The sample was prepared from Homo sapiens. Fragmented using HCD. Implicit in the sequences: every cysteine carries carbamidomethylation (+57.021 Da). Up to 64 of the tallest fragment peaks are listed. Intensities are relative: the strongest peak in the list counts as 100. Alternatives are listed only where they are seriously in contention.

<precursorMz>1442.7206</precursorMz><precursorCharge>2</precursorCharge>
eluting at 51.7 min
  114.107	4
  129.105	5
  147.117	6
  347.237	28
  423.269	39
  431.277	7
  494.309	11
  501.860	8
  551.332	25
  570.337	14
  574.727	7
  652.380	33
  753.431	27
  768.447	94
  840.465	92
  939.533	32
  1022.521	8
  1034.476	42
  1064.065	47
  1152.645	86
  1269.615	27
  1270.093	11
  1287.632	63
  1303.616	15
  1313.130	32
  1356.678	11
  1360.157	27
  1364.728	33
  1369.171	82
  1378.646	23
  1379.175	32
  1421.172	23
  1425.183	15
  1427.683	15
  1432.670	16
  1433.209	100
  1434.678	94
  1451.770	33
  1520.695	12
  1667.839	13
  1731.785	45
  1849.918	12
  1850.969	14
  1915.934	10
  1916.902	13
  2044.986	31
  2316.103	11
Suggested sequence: [+42.0106]-SGKTSLLSKLCSESPDNVVSTTGFSIK
Certainty: favoured
Close rivals: SGKTSLLSK[+42.0106]LCSESPDNVVSTTGFSIK - outside chance
The fragments leave the site open.
Peak assignments (first sequence): [(129.105, "y1-H2O"), (147.117, "y1"), (347.237, "y3"), (494.309, "y4"), (551.332, "y5"), (652.380, "y6"), (753.431, "y7"), (840.465, "y8"), (939.533, "y9"), (1152.645, "y11"), (1364.728, "y13"), (1451.770, "y14"), (1667.839, "y16")]